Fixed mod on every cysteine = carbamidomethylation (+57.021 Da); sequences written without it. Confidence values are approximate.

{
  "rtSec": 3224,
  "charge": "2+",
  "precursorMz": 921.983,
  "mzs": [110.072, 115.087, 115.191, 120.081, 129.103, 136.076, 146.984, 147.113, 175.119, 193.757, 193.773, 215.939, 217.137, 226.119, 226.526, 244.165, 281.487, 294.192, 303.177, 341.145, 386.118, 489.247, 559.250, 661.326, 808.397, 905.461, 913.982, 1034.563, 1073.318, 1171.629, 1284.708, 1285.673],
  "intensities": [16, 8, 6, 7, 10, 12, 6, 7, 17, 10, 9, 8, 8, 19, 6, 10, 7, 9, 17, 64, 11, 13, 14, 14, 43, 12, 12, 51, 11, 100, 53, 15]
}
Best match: PQDFALHIIFATGEQR (prob. 99%)
Elemental formula: C84H127N23O24
Intensity explained: 71%
Bonds covered: 10 of 15
Protein: Ras association domain-containing protein 6 (RASSF6, Q6ZTQ3)
Measured neutral mass: 1841.951 Da
Order not shown by the fragments: P1-Q2, F4-A5, A11-T12, G13-E14
Peak annotations:
110.072	imm H
120.081	imm F
175.119	y1
226.119	b2
303.177	y2
341.145	b3
489.247	y4
559.250	b5
661.326	y6
808.397	y7
1034.563	y9
1171.629	y10
1284.708	y11

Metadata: Organism of origin: Homo sapiens. Fragmentation technique: HCD.